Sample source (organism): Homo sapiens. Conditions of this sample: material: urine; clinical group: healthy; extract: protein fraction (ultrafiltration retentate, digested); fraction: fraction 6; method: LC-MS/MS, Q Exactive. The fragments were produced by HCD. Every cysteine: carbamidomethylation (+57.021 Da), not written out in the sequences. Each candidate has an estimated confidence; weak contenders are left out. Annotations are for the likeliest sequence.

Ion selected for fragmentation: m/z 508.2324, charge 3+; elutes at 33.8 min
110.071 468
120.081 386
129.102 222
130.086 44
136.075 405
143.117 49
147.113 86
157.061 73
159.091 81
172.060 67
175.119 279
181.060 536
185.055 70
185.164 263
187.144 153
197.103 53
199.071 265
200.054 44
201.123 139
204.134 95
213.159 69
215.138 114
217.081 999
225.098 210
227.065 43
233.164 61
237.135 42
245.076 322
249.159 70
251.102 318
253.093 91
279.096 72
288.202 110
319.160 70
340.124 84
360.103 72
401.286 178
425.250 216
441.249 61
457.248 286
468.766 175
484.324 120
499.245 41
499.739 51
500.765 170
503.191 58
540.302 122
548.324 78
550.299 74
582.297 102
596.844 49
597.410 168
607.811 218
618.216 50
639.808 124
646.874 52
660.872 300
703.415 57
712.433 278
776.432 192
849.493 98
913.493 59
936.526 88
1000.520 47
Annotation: 175.119: y1; 288.202: y2; 401.286: y3; 548.324: y4; 776.432: y6; 913.493: y7; 457.248: y7²⁺; 1000.520: y8; 500.765: y8²⁺; 582.297: y9²⁺; 639.808: y10²⁺; 245.076: b2; 360.103: b3; 484.324: y4-CH4SO; 597.410: y5-CH4SO; 712.433: y6-CH4SO; 849.493: y7-CH4SO; 425.250: y7-CH4SO²⁺; 936.526: y8-CH4SO; 468.766: y8-CH4SO²⁺; 550.299: y9-CH4SO²⁺; 607.811: y10-CH4SO²⁺; 227.065: b2-H2O; 217.081: a2; 340.124: int. SHD; 503.191: int. DYSH; 110.071: Imm-H; 136.075: Imm-Y
Top candidate: DEDYSHDLM(ox)LLR
Posterior probability: 99%
Modifications: oxidation on M9; Molecular formula: C64H99N17O24S; Bond coverage: 9 of 11; From protein: Kallikrein-1 (KLK1, P06870); Location: 114-125; Precursor neutral mass: 1521.675 Da; Residues the ladder does not order: D1-E2, D7-L8